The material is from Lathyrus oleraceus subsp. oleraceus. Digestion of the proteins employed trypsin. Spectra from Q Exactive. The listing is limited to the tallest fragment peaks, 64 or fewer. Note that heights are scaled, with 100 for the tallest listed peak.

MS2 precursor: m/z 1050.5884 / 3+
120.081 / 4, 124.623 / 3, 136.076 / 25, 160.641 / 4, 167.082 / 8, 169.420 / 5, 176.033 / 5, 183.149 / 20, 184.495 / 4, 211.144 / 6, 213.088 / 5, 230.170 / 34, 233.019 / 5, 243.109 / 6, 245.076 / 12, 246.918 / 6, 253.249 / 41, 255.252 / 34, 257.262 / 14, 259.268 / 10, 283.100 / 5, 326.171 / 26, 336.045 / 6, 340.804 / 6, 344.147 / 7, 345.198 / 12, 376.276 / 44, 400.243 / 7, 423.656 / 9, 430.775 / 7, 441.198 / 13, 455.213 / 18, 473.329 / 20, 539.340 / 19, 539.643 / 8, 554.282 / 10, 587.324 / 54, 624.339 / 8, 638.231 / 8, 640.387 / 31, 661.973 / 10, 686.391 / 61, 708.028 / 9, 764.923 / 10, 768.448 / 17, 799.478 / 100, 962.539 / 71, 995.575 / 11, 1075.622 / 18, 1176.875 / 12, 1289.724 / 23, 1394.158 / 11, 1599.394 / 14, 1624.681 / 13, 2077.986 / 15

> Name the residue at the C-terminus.
Lysine [K].

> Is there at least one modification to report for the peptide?
Yep: a TMT 6/10/11-plex tag on the N-terminus and a TMT 6/10/11-plex tag on K23.

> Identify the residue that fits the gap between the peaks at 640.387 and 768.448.
The interval measures 128.061 and matches glutamine (Q), residue mass 128.059.

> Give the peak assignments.
y1 (376.28) | y2 (539.34) | y3 (640.39) | y4 (768.45) | y6 (995.58) | b1 (345.20) | b3 (587.32) | b4 (686.39) | b5 (799.48) | b6 (962.54) | b7 (1075.62) | b9 (1289.72) | int. PI-CO (183.15) | int. PI (211.14) | int. DP (213.09) | int. QN (243.11) | int. DE (245.08) | int. DPI (326.17) | int. DEV (344.15) | int. DPID (441.20) | int. PIDE (455.21) | int. PIDEV (554.28) | imm(Y) (136.08) | tag ion (230.17)

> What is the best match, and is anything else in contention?
* (tmt)-DIEVLYLVDPIDEVAIQNLQTYK(tmt) - high